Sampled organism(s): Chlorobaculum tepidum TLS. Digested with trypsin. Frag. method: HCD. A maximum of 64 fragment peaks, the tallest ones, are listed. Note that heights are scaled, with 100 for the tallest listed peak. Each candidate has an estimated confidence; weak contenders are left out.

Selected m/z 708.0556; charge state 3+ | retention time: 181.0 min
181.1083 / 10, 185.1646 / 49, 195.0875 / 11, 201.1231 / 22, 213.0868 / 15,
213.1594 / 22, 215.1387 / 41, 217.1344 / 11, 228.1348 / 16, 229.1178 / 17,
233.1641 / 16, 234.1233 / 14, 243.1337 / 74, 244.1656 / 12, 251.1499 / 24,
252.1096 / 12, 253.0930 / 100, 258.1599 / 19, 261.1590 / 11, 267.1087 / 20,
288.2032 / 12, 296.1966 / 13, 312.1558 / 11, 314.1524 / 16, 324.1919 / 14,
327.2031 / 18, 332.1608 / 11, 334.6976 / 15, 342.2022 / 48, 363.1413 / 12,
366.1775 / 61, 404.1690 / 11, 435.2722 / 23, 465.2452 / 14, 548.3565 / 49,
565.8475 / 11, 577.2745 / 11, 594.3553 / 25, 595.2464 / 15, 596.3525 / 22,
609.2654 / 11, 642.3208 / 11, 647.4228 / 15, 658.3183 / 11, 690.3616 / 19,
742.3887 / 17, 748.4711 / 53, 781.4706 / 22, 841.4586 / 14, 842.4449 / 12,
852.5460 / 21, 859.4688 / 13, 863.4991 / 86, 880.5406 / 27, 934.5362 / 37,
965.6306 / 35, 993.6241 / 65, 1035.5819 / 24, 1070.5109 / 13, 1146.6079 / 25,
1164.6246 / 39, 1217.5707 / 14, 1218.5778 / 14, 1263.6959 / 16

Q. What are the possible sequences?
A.
1) IVNFNATVVETADTVIFLR - 0.99

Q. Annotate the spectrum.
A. 185.1646 = a2, 213.1594 = b2, 288.2032 = y2, 327.2031 = b3, 435.2722 = y3, 548.3565 = y4, 642.3208 = b6-NH3, 647.4228 = y5, 742.3887 = b7-H2O, 748.4711 = y6, 841.4586 = b8-H2O, 842.4449 = b8-NH3, 859.4688 = b8, 863.4991 = y7, 934.5362 = y8, 1035.5819 = y9, 1146.6079 = y10-H2O, 1164.6246 = y10, 1263.6959 = y11

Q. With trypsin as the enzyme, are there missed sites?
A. Zero missed sites.

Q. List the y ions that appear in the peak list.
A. y2, y3, y4, y5, y6, y7, y8, y9, y10 and y11.

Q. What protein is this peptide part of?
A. DNA mismatch repair protein MutS (mutS, Q8KCC0), residues 758 to 776.

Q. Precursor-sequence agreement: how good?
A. By calculation the m/z is 708.0563, which means an error of -1.0 ppm.